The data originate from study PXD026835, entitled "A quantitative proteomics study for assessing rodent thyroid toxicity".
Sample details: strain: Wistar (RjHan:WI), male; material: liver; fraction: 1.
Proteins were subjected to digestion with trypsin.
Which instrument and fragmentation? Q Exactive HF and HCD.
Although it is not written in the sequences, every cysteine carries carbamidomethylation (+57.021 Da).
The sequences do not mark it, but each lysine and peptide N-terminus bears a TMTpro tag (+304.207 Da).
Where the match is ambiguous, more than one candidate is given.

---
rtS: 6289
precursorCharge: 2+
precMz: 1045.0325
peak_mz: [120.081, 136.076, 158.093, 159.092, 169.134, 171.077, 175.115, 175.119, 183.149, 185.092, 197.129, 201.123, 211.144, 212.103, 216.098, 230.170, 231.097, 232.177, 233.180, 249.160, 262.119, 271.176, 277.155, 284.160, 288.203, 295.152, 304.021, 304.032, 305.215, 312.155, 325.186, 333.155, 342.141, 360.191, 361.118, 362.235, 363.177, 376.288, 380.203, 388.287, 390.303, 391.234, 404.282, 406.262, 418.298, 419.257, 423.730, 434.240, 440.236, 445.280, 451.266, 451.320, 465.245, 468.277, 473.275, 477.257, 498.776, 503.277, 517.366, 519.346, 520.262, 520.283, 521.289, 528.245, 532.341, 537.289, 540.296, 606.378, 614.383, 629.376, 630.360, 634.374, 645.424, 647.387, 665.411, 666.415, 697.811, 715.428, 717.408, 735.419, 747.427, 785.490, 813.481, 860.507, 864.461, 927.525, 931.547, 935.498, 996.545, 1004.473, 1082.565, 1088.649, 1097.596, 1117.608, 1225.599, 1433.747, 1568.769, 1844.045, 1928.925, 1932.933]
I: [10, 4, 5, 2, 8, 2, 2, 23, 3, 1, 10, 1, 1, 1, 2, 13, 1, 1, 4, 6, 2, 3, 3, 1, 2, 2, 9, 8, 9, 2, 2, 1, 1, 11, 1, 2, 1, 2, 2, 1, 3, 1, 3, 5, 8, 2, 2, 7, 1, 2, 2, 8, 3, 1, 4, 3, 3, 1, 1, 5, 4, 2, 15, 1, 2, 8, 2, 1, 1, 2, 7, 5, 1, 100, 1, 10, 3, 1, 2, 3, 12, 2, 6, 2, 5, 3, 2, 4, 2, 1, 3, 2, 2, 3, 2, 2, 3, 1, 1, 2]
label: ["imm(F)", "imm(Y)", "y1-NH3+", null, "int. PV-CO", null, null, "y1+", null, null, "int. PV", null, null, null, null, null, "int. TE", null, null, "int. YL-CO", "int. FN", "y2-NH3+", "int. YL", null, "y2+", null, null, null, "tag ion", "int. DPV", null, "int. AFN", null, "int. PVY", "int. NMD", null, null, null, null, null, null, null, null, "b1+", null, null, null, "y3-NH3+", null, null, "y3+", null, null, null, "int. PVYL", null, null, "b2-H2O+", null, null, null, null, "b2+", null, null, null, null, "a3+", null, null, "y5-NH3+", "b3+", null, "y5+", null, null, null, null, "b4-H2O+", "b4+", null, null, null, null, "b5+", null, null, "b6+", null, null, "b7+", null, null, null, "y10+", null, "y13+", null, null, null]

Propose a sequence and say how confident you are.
{"TDLTEAFNMDPVYLR": "99%"}

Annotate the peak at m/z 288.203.
m/z 288.203 corresponds to y2+, i.e. the last 2 residues (LR), charge 1+.

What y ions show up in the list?
y1, y2, y3, y5, y10 and y13.

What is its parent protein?
Aromatic-L-amino-acid decarboxylase (Ddc, P14173), residues 320 to 334; number of other genes with the same peptide: 1.

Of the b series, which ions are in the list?
b1, b2, b3, b4, b5, b6 and b7.